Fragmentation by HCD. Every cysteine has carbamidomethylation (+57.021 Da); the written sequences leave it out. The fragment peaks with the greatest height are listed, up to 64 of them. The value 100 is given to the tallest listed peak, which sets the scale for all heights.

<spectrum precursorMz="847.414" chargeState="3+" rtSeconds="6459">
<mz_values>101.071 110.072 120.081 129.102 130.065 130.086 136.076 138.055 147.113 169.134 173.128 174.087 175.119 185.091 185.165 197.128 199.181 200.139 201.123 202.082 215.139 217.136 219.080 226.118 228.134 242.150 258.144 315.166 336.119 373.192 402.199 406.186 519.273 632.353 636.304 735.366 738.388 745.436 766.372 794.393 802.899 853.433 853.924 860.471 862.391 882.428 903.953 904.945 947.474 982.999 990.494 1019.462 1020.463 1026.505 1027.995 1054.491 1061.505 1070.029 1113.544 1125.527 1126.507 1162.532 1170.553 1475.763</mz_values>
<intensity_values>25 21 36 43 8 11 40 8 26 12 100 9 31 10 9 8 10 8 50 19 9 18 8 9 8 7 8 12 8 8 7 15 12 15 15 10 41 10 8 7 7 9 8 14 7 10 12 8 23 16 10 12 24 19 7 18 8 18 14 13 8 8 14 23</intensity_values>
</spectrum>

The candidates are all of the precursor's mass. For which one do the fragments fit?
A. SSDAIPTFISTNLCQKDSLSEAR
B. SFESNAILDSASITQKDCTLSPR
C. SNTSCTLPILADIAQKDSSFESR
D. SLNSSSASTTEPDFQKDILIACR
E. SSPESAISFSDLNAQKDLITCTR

Selected: D, SLNSSSASTTEPDFQKDILIACR.

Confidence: 0.99
Peaks accounted for: 175.119 [y1] | 406.186 [y3] | 519.273 [y4] | 632.353 [y5] | 745.436 [y6] | 860.471 [y7] | 1475.763 [y12] | 738.388 [y12 2+] | 802.899 [y13 2+] | 853.433 [y14 2+] | 903.953 [y15 2+] | 947.474 [y16 2+] | 982.999 [y17 2+] | 1026.505 [y18 2+] | 1070.029 [y19 2+] | 1113.544 [y20 2+] | 1170.553 [y21 2+] | 201.123 [b2] | 315.166 [b3] | 402.199 [b4] | 1162.532 [b12] | 794.393 [y13-NH3 2+] | 1061.505 [y19-NH3 2+] | 173.128 [a2] | 174.087 [internal NS-CO] | 200.139 [internal LN-CO] | 202.082 [internal NS] | 228.134 [internal LN] | 101.071 [Q immonium] | 120.081 [F immonium]